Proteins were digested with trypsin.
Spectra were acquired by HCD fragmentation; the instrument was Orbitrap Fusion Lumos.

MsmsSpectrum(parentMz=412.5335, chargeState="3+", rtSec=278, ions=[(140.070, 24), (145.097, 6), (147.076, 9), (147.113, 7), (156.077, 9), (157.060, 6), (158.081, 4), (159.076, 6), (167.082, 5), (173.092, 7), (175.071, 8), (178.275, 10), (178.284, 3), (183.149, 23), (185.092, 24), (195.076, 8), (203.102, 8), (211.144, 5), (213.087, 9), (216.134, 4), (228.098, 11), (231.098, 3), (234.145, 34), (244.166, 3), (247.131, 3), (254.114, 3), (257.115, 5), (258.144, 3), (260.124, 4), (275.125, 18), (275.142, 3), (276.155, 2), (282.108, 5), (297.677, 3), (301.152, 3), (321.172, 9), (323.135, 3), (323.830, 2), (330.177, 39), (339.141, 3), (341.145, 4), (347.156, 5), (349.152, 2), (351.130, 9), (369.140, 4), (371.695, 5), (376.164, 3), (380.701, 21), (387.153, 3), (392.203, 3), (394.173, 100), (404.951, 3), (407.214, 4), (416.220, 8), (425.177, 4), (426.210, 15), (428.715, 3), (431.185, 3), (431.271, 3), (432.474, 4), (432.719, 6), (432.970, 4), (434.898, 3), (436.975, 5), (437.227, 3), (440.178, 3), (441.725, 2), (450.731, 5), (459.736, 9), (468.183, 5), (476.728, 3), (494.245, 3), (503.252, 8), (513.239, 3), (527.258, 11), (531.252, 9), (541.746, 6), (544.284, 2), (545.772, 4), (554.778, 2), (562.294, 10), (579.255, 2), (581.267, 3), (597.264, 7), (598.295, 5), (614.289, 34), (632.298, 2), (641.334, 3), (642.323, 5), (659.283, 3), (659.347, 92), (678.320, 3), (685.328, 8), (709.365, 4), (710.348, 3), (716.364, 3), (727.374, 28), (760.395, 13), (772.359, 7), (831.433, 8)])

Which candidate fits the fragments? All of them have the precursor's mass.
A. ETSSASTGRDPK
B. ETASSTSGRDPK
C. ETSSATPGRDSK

C, namely ETSSATPGRDSK.

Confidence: 99%
Fragment annotation: y1 = 147.113; a2 = 203.102; b2-H2O = 213.087; y2-H2O = 216.134; b2 = 231.098; y2 = 234.145; SAT internal = 260.124; y6-H2O++ = 321.172; y6++ = 330.177; TSSA internal = 347.156; y7-H2O++ = 371.695; y7++ = 380.701; b4-H2O = 387.153; y8-H2O++ = 407.214; y8++ = 416.220; PGRD internal = 426.210; y9-H2O++ = 450.731; y9++ = 459.736; y10-H2O++ = 494.245; y10++ = 503.252; PGRDS internal = 513.239; y5-H2O = 544.284; y5 = 562.294; y6-H2O = 641.334; y6-NH3 = 642.323; y6 = 659.347; y7 = 760.395; y8 = 831.433